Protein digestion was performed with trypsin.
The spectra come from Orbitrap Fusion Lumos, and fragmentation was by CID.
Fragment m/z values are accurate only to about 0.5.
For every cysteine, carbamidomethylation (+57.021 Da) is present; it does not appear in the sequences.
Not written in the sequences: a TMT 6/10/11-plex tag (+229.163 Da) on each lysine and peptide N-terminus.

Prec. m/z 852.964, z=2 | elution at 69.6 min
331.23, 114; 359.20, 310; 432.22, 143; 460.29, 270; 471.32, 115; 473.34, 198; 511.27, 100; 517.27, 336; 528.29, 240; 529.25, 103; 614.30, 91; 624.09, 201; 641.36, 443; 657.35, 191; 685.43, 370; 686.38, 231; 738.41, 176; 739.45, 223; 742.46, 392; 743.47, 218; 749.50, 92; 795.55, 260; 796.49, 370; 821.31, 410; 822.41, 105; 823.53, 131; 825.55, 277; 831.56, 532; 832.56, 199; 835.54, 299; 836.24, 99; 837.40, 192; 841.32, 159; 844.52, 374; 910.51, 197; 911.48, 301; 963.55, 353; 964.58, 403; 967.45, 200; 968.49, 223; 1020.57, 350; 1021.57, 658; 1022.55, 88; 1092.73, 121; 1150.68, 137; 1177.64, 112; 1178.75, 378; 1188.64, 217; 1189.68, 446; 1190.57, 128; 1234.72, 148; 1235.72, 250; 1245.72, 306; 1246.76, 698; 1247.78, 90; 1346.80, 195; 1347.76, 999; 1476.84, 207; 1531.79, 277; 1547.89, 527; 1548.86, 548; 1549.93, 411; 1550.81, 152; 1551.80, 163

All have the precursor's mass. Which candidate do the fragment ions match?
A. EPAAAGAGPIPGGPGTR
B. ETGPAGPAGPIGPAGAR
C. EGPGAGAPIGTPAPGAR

Selected: B, ETGPAGPAGPIGPAGAR. Matches among the b and y ions: 4 for A, 21 for B and 5 for C.

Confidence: very high
Marked peaks:
471.32  y5
528.29  y6 +G
641.36  y7 +I
738.41  y8 +P
795.55  y9 +G
963.55  y11 +PA
1020.57  y12 +G
1188.64  y14 +PA
1245.72  y15 +G
1346.80  y16 +T
359.20  b1 +E
460.29  b2 +T
517.27  b3 +G
614.30  b4 +P
685.43  b5 +A
742.46  b6 +G
910.51  b8 +PA
967.45  b9 +G
1177.64  b11 +PI
1234.72  b12 +G
331.23  a1
432.22  a2
657.35  a5
511.27  y6-NH3 or y12(2+)
529.25  y6+i
743.47  b6+i